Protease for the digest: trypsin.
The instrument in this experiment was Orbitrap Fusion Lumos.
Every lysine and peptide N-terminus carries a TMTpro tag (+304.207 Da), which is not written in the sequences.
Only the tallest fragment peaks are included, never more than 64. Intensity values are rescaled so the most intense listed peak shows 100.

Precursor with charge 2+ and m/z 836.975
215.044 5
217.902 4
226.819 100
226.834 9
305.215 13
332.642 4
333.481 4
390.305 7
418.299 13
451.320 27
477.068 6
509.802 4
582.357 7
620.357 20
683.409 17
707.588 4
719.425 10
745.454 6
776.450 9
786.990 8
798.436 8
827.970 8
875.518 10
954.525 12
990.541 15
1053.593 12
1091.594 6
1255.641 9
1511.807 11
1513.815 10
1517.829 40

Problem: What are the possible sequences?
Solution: LSDVGVDTMK
Confidence: 99%

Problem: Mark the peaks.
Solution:
305.215  whole tag
390.305  a1
418.299  b1
451.320  y1
582.357  y2
620.357  b3
683.409  y3
719.425  b4
776.450  b5
798.436  y4
827.970  prec-H2O(2+)
875.518  b6
954.525  y6
990.541  b7
1053.593  y7
1091.594  b8
1255.641  y9

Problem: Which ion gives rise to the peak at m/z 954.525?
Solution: mz=954.525; ion=y6; description=the last 6 residues (GVDTMK), charge 1+

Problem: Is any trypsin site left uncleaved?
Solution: Zero missed sites.